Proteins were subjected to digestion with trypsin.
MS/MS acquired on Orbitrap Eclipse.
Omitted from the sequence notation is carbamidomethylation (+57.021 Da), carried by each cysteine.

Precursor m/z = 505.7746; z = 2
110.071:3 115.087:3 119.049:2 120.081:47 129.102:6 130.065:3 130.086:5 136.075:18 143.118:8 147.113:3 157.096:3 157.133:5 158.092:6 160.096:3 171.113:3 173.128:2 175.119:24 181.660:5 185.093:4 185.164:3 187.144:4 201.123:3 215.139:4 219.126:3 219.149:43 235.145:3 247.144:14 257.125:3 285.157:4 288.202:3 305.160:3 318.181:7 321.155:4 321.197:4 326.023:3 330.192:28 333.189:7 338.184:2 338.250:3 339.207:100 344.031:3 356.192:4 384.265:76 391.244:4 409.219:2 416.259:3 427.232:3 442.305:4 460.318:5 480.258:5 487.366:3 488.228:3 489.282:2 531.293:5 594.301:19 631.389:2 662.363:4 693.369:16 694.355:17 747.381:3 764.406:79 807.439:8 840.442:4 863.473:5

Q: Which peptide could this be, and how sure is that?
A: FVAVNAAYR [secure]

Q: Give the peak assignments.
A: 764.41 (y7); 120.08 (immonium F); 219.15 (a2); 175.12 (y1); 594.30 (y5); 136.08 (immonium Y); 693.37 (y6); 247.14 (b2); 143.12 (int. VA-CO); 318.18 (b3); 158.09 (y1-NH3); 863.47 (y8); 480.26 (y4); 531.29 (b5); 285.16 (int. AVN); 356.19 (int. AVNA); 321.16 (y2-NH3); 171.11 (int. VA); 747.38 (y7-NH3); 257.13 (int. NAA); 409.22 (y3); 338.18 (y2)

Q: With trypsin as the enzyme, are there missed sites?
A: Zero.

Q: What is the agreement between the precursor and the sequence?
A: Using the theoretical m/z of 505.7745, one obtains an error of +0.1 ppm.